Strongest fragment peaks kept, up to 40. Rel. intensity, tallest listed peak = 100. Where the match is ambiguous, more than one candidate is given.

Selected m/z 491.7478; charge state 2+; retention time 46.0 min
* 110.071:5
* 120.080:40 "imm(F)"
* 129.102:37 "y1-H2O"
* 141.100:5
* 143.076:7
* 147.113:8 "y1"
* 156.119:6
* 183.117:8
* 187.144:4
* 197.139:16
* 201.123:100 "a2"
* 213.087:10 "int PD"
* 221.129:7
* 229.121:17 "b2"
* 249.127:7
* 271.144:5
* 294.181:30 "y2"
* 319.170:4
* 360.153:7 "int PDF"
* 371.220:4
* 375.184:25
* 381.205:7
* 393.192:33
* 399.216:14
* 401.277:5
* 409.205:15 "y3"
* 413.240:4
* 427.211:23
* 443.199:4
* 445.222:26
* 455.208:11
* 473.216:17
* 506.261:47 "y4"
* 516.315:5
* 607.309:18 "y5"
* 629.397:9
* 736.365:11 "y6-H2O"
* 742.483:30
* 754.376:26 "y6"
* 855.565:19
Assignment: DLFTPDFK [99%]
Modified residues: none
Formula: C47H67N9O14
Calculated monoisotopic mass: 981.4807 Da
Backbone bonds with an ion: 6 of 7
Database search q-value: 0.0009

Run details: The protease used was trypsin.